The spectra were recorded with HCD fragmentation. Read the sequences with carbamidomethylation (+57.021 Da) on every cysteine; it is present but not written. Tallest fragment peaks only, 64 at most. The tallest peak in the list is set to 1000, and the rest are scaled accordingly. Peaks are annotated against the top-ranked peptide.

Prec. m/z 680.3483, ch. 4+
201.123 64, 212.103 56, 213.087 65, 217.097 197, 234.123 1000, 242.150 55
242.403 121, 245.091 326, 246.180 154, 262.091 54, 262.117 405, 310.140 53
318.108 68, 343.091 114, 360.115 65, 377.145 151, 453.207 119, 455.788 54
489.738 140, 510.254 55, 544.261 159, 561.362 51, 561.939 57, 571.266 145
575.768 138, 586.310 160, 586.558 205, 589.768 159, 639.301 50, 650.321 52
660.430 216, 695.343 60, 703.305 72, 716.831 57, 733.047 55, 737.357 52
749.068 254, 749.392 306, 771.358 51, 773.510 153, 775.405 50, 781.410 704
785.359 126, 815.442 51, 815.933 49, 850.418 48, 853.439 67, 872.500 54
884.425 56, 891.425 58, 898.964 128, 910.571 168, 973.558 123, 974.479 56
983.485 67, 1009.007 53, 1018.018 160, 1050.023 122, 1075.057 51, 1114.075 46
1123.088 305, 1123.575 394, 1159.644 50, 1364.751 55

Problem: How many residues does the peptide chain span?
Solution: Number of residues: 22.

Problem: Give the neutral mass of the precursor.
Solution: 2717.364 Da, which is the difference m/z − 1.00728 multiplied by 4.

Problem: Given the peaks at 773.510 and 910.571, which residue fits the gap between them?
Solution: Here the gap is 137.061, a match for histidine (H) with its residue mass of 137.059.

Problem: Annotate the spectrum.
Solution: 246.180 [y2], 561.362 [y5], 660.430 [y6], 773.510 [y7], 910.571 [y8], 455.788 [y8 2+], 1364.751 [y11], 815.442 [y13 2+], 1018.018 [y16 2+], 1123.088 [y18 2+], 749.068 [y18 3+], 781.410 [y19 3+], 586.310 [y19 4+], 262.117 [b2], 377.145 [b3], 1009.007 [y16-H2O 2+], 1114.075 [y18-H2O 2+], 245.091 [b2-NH3], 360.115 [b3-NH3], 234.123 [a2], 201.123 [int. VT], 213.087 [int. DP], 310.140 [int. DPP], 586.558 [y19 4+ isotope]

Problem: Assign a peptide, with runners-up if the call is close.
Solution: NFDPPIEEFHQYYQHIVTTLVK
Certainty: confident